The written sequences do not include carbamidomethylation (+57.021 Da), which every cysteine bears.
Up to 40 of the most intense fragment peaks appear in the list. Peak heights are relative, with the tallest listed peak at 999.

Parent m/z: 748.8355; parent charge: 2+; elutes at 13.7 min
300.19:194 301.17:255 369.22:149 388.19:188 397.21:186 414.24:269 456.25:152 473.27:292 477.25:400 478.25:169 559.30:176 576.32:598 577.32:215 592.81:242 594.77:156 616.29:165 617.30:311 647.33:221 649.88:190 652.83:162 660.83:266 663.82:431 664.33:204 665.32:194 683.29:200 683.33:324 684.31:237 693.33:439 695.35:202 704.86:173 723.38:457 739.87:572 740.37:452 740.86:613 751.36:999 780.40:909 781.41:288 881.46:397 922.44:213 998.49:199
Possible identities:
#1 LGENSDTGFVYHSA: 99%
Formula: C65H93N17O24
Monoisotopic mass: 1495.6579 Da
Intensity explained: 48%
Backbone bonds with an ion: 9 of 13
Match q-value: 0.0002
Protein's organism: Saccharomyces cerevisiae
Specificity: one end was not made by the enzyme
Residues whose order the peaks leave open: L1-G2, S5-D6, Y11-H12, S13-A14
Fragment annotation:
300.19 194 b3
301.17 255 ?
369.22 149 ?
388.19 188 ?
397.21 186 b4-NH3
414.24 269 b4
456.25 152 ?
473.27 292 a5
477.25 400 y4
478.25 169 y4 iso1
559.30 176 y5-NH3
576.32 598 y5
577.32 215 y5 iso1
592.81 242 ?
594.77 156 ?
616.29 165 b6
617.30 311 ?
647.33 221 ?
649.88 190 ?
652.83 162 ?
660.83 266 b12^2+
663.82 431 y12^2+
664.33 204 ?
665.32 194 ?
683.29 200 ?
683.33 324 ?
684.31 237 ?
693.33 439 ?
695.35 202 ?
704.86 173 ?
723.38 457 y6
739.87 572 prec-H2O^2+
740.37 452 ?
740.86 613 ?
751.36 999 ?
780.40 909 y7
781.41 288 y7 iso1
881.46 397 y8
922.44 213 ?
998.49 199 ?

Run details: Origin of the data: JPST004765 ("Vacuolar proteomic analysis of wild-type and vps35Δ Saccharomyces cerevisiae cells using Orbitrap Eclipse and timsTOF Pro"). Material from Saccharomyces cerevisiae was analysed. Experimental condition: strain: BY4741; material: isolated vacuoles; genotype: wild type; time: stationary phase. Protease: trypsin. The fragment scans are low resolution (about ±0.5 m/z).